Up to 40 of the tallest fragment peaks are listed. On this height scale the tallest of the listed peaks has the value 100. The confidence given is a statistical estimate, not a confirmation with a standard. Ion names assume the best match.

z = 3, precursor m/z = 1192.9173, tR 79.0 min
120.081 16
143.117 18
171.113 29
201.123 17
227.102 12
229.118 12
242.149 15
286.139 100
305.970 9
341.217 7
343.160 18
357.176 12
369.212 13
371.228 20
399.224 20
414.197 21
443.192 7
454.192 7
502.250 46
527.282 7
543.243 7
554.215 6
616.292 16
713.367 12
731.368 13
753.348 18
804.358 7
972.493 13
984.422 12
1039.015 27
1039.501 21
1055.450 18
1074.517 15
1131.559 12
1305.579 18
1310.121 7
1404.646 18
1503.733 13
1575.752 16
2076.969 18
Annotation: 120.081 imm F, 143.117 a(2), 171.113 b(2), 201.123 internal-SI, 227.102 internal-PE, 229.118 y(2)-H2O, 242.149 internal-LQ, 286.139 b(3), 343.160 internal-LND, 357.176 internal-DLQ, 369.212 internal-PTGI, 371.228 a(4), 399.224 b(4), 414.197 internal-DLQG, 502.250 y(5), 527.282 b(5), 616.292 y(6), 713.367 b(7)-H2O, 731.368 b(7), 753.348 y(7), 984.422 y(9), 1039.015 y(19)++, 1055.450 y(10), 1074.517 y(20)++, 1131.559 y(21)++, 1305.579 y(12), 1310.121 y(24)++, 1404.646 y(13), 1503.733 y(14)
Shortlist: {"GLDLQGFLNDLENAPEFSIVVLHAC[+57.0215]AHNPTGID": "99%"}
Modified residues: carbamidomethylation on C25
Error: -1.5 ppm
Share of listed intensity explained: 83%
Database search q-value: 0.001
Protein: Aspartate aminotransferase, cytoplasmic (GOT1, P17174)
Residues: 168-200
Organism: Homo sapiens
Cleavage: one end was not made by the enzyme
Residues the ladder does not order: G1-L2, G6-F7, L8-N9, D10-E12, P15-I19, L22-H23, C25-A26, P29-D33

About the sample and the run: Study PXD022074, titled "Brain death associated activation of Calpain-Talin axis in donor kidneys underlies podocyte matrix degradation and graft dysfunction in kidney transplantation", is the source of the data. The sample is from Homo sapiens. Recorded for this sample: run type: fraction series; material: kidney cortex biopsy, pooled; fraction: gel slice 15. Proteolysis: trypsin. MS used: Q Exactive HF.